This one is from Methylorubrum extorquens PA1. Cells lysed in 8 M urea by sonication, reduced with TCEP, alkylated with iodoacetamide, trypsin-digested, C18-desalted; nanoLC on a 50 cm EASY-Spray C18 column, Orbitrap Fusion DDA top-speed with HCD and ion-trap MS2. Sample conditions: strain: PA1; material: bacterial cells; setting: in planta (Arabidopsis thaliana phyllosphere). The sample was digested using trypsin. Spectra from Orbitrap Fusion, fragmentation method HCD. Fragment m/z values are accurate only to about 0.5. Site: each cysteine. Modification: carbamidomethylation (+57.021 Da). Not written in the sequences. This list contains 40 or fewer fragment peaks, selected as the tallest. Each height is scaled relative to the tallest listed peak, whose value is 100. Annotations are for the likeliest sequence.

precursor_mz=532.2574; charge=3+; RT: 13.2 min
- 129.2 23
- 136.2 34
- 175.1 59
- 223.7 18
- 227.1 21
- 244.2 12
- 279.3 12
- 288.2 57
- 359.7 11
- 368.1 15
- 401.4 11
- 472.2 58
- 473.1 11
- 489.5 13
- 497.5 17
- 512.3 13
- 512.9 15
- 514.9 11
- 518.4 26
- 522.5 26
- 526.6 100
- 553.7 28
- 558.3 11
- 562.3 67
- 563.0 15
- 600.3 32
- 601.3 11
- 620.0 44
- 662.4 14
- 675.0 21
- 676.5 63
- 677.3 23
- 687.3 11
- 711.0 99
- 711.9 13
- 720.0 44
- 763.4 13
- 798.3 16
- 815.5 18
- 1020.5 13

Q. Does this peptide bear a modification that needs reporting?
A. No reportable modification.

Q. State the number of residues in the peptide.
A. 12 residues in total.

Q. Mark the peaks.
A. 136.2 [imm. Y], 175.1 [y1], 223.7 [y3++], 227.1 [b2-NH3], 244.2 [b2], 288.2 [y4++], 472.2 [b4], 473.1 [b4 iso1], 526.6 [parent-H2O+++], 558.3 [y4-NH3], 562.3 [y8++], 600.3 [b5], 601.3 [b5 iso1], 620.0 [y9++], 676.5 [y10++], 687.3 [y5-NH3], 711.0 [b11++], 763.4 [b6], 1020.5 [b8]

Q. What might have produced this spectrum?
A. SRIDQYQEERDR (high)